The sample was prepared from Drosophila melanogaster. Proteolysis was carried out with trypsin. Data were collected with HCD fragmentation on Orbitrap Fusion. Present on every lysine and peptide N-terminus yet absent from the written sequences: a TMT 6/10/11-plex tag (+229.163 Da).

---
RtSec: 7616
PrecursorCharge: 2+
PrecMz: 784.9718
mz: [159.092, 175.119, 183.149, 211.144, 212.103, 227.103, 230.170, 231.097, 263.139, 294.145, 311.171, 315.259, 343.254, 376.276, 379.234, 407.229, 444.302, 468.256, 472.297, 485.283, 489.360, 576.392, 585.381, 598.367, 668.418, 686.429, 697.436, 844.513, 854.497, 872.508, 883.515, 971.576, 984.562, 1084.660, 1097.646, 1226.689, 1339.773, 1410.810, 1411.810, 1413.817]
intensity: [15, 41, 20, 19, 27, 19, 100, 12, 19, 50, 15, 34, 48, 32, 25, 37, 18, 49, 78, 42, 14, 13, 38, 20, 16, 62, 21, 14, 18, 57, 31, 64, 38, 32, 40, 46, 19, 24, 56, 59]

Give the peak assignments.
159.092 = imm(W) | 175.119 = y1 | 183.149 = LP-CO internal | 211.144 = LP internal | 212.103 = PN internal | 230.170 = cleaved tag | 311.171 = PNV internal | 315.259 = a1 | 343.254 = b1 | 444.302 = a2 | 468.256 = y4-NH3 | 472.297 = b2 | 485.283 = y4 | 585.381 = b3 | 598.367 = y5 | 668.418 = b4-H2O | 686.429 = b4 | 697.436 = y6 | 844.513 = a5 | 854.497 = b5-H2O | 872.508 = b5 | 883.515 = y7 | 971.576 = b6 | 984.562 = y8 | 1084.660 = b7 | 1097.646 = y9 | 1226.689 = y10

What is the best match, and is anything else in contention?
LELTWVLPNVR (0.99)

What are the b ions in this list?
b1, b2, b3, b4, b5, b6 and b7.

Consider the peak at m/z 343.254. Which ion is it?
Peak m/z 343.254 -> b1: the first residue (L), charge 1+.

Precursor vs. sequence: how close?
With a calculated m/z of 784.9717, the error comes to +0.1 ppm.

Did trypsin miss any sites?
Missed sites: 0.